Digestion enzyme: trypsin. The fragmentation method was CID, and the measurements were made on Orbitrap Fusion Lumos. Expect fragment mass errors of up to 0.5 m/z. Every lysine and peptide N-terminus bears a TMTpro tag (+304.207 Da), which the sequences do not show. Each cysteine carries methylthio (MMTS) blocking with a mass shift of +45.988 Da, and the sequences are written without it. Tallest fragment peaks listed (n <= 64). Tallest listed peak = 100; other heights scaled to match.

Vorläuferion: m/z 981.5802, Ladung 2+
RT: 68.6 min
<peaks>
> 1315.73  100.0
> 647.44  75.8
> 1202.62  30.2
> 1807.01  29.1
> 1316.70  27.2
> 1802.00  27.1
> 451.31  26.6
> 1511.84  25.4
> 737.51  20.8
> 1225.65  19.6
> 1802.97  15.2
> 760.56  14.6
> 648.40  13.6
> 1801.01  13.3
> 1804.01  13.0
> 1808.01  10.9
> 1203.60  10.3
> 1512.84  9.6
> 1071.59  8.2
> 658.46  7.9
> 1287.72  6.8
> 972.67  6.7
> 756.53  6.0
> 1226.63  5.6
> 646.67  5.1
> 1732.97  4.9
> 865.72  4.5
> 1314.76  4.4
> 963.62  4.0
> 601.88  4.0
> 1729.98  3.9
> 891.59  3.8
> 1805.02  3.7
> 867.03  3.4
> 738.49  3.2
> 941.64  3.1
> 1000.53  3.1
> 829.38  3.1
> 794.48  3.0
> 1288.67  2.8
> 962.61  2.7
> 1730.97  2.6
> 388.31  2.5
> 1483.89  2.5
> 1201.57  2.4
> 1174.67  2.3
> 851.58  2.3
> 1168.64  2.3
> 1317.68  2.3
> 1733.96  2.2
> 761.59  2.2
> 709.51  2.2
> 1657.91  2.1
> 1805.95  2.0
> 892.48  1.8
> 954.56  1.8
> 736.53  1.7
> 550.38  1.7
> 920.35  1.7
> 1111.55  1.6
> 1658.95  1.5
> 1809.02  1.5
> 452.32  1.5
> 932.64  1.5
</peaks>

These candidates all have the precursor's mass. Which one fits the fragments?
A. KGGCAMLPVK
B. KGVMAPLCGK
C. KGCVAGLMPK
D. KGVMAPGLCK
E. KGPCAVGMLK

A. The b and y ion matches total 20 for A, 8 for B, 8 for C, 8 for D and 11 for E.

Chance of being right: 0.99
Fragment ions: 451.31 is y1, 452.32 is y1 13C, 550.38 is y2, 601.88 is b6(2+), 647.44 is y3, 648.40 is y3 13C, 658.46 is b7(2+), 709.51 is a1, 737.51 is b1, 738.49 is b1 13C, 756.53 is b9(2+), 760.56 is y4, 761.59 is y4 13C, 794.48 is b2, 851.58 is b3, 891.59 is y5, 892.48 is y5 13C, 962.61 is y6, 1000.53 is b4, 1071.59 is b5, 1111.55 is y7, 1168.64 is y8, 1174.67 is a6, 1202.62 is b6, 1203.60 is b6 13C, 1225.65 is y9, 1226.63 is y9 13C, 1287.72 is a7, 1315.73 is b7, 1316.70 is b7 13C, 1483.89 is a9, 1511.84 is b9, 1512.84 is b9 13C